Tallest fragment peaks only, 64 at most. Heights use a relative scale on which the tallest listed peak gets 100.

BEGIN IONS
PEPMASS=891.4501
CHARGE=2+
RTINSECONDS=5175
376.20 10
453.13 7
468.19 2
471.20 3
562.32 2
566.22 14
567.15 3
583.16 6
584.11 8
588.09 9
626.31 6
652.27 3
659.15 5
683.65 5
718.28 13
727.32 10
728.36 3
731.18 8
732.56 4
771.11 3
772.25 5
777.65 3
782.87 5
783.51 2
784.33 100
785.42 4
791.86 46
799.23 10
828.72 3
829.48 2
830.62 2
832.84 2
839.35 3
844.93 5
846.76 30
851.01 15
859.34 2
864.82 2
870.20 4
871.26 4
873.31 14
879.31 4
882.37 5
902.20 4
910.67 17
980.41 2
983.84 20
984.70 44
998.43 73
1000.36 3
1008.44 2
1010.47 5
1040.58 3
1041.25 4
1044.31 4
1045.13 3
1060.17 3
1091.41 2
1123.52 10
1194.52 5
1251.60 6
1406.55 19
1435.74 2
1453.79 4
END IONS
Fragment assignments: 659.15 y5, 772.25 y6 +L, 998.43 y8 +PE, 1194.52 y10 +PV, 1406.55 y12 +PD, 376.20 b1 +[+304.2071]-A, 588.09 b3 +PD, 784.33 b5 +PV, 1010.47 b7 +PE, 1123.52 b8 +L, 1251.60 b9 +Q, 1453.79 b11 +DS, 980.41 y8-H2O, 1435.74 b11-H2O, 882.37 parent-H2O(2+), 785.42 b5 isotope
Hits: {"[+304.2071]-APDPVPELQDSFY": "near certain"}
Formula: C76[13C]7H121N15[15N]2O26 | Precursor mass error: +0.7 ppm | Bond coverage: 7 of 12 | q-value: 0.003 | Observed mass: 1780.886 Da | Specificity: one end was not made by the enzyme

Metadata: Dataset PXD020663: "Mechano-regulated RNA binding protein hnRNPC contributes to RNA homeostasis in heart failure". The origin of the sample is Homo sapiens. The study asks how extracellular matrix remodelling in heart failure changes the RNA-binding protein hnRNPC, its localisation to the sarcomeric Z-disk, and alternative splicing. The proteomics part uses hnRNPC immunoprecipitation and TMT-labelled quantitative proteomics. Protease used: trypsin. Spectra from Orbitrap Fusion Lumos, fragmentation method CID. Fragments were measured at unit resolution, so match them within 0.5 m/z.